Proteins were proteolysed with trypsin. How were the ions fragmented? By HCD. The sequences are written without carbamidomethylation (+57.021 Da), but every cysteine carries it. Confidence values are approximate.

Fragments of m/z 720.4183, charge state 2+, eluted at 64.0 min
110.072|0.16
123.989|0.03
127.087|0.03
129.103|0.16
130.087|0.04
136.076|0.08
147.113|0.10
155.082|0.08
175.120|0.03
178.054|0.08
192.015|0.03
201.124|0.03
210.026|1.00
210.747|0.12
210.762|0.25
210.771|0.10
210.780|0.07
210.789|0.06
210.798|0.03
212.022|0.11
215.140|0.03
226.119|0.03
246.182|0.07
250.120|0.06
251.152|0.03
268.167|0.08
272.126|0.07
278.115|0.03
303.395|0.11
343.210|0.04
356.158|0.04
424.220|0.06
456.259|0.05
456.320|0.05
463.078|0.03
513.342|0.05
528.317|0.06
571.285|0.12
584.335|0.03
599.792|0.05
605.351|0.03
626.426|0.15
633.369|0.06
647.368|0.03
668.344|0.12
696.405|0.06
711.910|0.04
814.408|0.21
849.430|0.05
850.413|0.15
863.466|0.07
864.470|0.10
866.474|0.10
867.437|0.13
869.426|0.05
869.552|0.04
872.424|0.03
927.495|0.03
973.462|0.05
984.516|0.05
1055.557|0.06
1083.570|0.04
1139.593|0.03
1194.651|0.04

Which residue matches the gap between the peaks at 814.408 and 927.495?
The step is 113.087; leucine or isoleucine (L/I) has residue mass 113.084 and matches it.

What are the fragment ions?
147.113 is y1 +K | 246.182 is y2 +V | 456.320 is y4 +PL | 513.342 is y5 +G | 626.426 is y6 +I | 869.552 is y8 +KD | 456.259 is b4 | 571.285 is b5 +D | 814.408 is b7 +KD | 927.495 is b8 +I | 984.516 is b9 +G | 1194.651 is b11 +PL | 647.368 is b12^2 +V | 129.103 is y1-18 | 130.087 is y1-17 | 711.910 is parent-17^2 | 268.167 is internal IGP

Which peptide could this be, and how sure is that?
{"RAVEDKDIGPLVK": "99%"}

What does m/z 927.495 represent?
The ion b8 accounts for m/z 927.495: the first 8 residues (RAVEDKDI), charge 1+.

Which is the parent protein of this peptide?
NADH-ubiquinone oxidoreductase 75 kDa subunit, mitochondrial (ND-75, Q94511), residues 172 to 184; it is shared, with other genes numbering 1.

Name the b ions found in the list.
b4, b5, b7, b8, b9, b11 and b12.